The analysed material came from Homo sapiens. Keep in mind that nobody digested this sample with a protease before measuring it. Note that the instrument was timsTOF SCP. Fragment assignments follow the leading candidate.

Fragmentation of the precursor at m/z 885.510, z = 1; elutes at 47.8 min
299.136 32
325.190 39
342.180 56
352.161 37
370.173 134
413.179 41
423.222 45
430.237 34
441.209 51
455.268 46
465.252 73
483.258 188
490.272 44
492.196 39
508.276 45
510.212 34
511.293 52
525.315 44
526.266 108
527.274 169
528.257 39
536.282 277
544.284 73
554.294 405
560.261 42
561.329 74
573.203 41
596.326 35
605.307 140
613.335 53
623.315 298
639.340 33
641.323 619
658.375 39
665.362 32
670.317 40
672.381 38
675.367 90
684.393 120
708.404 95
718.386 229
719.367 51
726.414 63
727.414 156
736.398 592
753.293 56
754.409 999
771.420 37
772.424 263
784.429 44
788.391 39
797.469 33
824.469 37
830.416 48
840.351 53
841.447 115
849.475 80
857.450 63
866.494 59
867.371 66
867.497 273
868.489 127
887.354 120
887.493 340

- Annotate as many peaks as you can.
  b3 325.190
int. PNGT 370.173
int. PNGTA 441.209
a5 455.268
b5-H2O 465.252
b5 483.258
b6-H2O 536.282
b6 554.294
y6 561.329
a7 613.335
b7-H2O 623.315
b7 641.323
y7 675.367
a8 726.414
b8-H2O 736.398
b8 754.409
y8 772.424
parent-H2O 867.497
parent-NH3 868.489

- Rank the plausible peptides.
  LPNGTASLI
Estimated confidence: 99%

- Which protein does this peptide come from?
  Intersectin-2 (ITSN2, Q9NZM3), residues 167 to 175.

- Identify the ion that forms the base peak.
  It is b8 at m/z 754.409: the first 8 residues (LPNGTASL), charge 1+.